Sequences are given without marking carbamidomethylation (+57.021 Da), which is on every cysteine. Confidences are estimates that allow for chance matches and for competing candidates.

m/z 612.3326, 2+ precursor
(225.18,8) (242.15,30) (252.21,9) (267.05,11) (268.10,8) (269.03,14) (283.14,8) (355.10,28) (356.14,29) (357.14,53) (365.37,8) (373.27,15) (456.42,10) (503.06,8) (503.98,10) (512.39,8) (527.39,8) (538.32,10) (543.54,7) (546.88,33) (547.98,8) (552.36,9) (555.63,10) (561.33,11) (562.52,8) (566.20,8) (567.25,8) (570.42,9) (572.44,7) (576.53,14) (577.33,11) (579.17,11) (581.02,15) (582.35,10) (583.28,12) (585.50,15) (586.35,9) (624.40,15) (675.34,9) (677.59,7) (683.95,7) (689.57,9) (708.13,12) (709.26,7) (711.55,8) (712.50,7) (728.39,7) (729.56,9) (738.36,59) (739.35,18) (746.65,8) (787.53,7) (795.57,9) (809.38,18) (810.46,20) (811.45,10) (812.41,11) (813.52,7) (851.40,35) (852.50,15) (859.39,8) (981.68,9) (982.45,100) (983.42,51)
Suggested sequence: IQMINGSDLPK(+8) (0.99)
Molecular formula: C46[13C]6H90N12[15N]2O17S | Precursor error: +2.9 ppm | Intensity explained: 51% | Bond coverage: 7 of 10 | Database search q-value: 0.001 | Residues whose order the peaks leave open: I1-Q2, S7-D8, P10-K11
Assigned peaks: 225.18 is b(2)-NH3 | 242.15 is b(2) | 252.21 is y(2) | 355.10 is b(3)-H2O | 356.14 is b(3)-NH3 | 365.37 is y(3) | 373.27 is b(3) | 546.88 is y(10)-H2O(2+) | 567.25 is y(5) | 572.44 is a(5) | 582.35 is b(5)-H2O | 583.28 is b(5)-NH3 | 624.40 is y(6) | 738.36 is y(7) | 739.35 is y(7) M+1 | 851.40 is y(8) | 852.50 is y(8) M+1 | 859.39 is b(8) | 982.45 is y(9) | 983.42 is y(9) M+1

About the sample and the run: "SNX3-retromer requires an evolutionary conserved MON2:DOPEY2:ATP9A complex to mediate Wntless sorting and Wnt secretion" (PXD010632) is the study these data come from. Taxon: Homo sapiens. Digest: trypsin. Which instrument and fragmentation? LTQ Orbitrap Velos and CID. Low-resolution MS/MS; allow 0.5 m/z on fragment masses.